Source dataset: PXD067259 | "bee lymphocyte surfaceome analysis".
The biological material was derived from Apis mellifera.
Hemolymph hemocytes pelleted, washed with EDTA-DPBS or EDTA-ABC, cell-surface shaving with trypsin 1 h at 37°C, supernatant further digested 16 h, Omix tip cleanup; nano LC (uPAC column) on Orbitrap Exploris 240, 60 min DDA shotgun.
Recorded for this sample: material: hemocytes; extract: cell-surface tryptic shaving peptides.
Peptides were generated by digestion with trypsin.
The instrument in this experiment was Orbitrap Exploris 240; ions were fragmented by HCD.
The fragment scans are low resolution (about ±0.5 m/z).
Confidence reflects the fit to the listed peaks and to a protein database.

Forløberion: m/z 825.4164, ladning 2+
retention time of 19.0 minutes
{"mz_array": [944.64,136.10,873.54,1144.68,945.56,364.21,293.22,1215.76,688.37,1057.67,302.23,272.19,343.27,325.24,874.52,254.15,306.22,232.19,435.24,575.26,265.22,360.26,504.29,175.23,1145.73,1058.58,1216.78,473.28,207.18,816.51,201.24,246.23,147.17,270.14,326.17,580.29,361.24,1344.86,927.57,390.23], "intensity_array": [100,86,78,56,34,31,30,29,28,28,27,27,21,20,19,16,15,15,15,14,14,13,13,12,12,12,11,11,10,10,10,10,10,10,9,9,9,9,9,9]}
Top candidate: AAYEASIAGQSQLQGR (99%)
Formula: C69H112N22O25; Monoisotopic mass: 1648.8169 Da; Cleavages seen: 10 of 15; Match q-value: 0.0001; Taxon: Apis mellifera; Order taken from the database: A1-Y3, G9-Q12
Annotation: [(175.23, "y1"), (232.19, "y2"), (360.26, "y3"), (473.28, "y4"), (873.54, "y8"), (944.64, "y9"), (1057.67, "y10"), (1144.68, "y11"), (1215.76, "y12"), (1344.86, "y13"), (306.22, "b3"), (435.24, "b4"), (343.27, "y3-NH3"), (927.57, "y9-NH3"), (575.26, "b6-H2O"), (688.37, "b7-H2O or y6"), (136.10, "imm. Y"), (874.52, "y8 isotope"), (945.56, "y9 isotope"), (1058.58, "y10 isotope"), (1145.73, "y11 isotope"), (1216.78, "y12 isotope")]